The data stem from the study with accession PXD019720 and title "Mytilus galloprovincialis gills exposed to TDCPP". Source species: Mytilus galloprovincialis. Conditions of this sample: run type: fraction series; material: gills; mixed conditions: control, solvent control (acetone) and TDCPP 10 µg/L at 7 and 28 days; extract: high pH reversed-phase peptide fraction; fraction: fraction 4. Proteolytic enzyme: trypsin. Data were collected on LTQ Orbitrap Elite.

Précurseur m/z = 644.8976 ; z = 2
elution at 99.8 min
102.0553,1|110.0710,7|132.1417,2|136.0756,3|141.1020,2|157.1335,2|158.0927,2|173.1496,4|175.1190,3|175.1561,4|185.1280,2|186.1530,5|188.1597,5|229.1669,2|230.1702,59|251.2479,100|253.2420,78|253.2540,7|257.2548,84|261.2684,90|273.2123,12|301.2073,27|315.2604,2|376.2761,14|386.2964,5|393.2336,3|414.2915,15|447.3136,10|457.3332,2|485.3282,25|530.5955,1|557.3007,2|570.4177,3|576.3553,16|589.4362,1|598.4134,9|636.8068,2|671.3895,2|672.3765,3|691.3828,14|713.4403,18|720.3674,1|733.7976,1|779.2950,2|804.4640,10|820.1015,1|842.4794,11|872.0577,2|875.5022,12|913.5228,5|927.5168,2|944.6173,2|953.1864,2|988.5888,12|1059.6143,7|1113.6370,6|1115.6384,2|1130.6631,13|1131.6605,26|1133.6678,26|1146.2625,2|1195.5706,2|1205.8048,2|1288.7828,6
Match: [TMT6plex]-ALAIDEAK[TMT6plex]
Confidence in the match: 99%
Bonds covered: 7 of 7 | Precursor neutral mass: 1287.781 Da
Matched peaks: cleaved tag at 230.1702, b1 at 301.2073, b3 at 485.3282, b5 at 713.4403, y3 at 576.3553, b2 at 414.2915, y1 at 376.2761, y4 at 691.3828, y7 at 988.5888, y6 at 875.5022, a1 at 273.2123, b6 at 842.4794, y2 at 447.3136, y5 at 804.4640, b4 at 598.4134, parent at 1288.7828, b7 at 913.5228, a2 at 386.2964, a4 at 570.4177, a3 at 457.3332, imm(E) at 102.0553